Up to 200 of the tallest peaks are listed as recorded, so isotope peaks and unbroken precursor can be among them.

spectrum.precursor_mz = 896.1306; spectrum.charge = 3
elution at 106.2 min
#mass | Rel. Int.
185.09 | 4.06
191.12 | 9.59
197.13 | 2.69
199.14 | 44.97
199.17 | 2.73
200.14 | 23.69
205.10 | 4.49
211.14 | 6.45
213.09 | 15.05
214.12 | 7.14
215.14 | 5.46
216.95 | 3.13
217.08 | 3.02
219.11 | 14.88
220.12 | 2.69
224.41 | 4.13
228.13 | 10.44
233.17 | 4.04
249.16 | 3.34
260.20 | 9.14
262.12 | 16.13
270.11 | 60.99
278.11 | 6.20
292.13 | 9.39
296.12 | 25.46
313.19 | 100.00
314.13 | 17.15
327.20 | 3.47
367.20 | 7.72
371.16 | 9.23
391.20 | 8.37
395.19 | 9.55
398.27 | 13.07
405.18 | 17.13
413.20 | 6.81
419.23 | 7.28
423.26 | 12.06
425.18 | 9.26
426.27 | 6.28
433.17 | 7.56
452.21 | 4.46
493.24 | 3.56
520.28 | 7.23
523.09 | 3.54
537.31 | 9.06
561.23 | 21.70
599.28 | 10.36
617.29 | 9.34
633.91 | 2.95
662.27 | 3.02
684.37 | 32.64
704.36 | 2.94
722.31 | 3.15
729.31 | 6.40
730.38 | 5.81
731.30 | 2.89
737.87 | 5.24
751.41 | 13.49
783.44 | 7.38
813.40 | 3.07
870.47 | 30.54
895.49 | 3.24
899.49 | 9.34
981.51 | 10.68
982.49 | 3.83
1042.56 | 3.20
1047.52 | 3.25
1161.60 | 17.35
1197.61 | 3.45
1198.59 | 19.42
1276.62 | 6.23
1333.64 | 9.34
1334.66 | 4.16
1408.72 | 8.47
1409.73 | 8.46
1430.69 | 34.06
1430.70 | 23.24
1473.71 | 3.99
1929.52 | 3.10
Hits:
- VVNIPDTVGFITPGDYQSVFNYLK [99%]
Modifications: none
Error: +0.4 ppm
Cleavages seen: 14 of 23
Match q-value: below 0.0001
Organism: Priestia megaterium
Neutral mass: 2685.370 Da
Stretches of unproven order: P5-F10, I11-T12, Y16-Q17, L23-K24
Ions assigned: 199.14 (b2) | 260.20 (y2) | 270.11 (int. PGD) | 296.12 (int. PDT-18) | 313.19 (b3) | 314.13 (int. PDT) | 327.20 (int. VNI) | 371.16 (int. TPGD) | 391.20 (int. NYL) | 398.27 (a4) | 413.20 (int. PDTV) | 419.23 (int. GFIT) | 423.26 (y3) | 425.18 (int. FNY) | 426.27 (b4) | 433.17 (int. PGDY) | 520.28 (y4-17) | 537.31 (y4) | 561.23 (int. PGDYQ) | 617.29 (int. PDTVGF) | 684.37 (y5) | 783.44 (y6) | 870.47 (y7) | 981.51 (y8-17) | 1042.56 (b10) | 1161.60 (y9) | 1276.62 (y10) | 1333.64 (y11) | 1430.70 (y12)

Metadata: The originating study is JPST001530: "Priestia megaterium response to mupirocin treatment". The sample was sourced from Priestia megaterium NBRC 15308 = ATCC 14581. Sample conditions: strain: NBRC 15308 (ATCC 14581). Digestion of the proteins employed trypsin. Recorded on Q Exactive.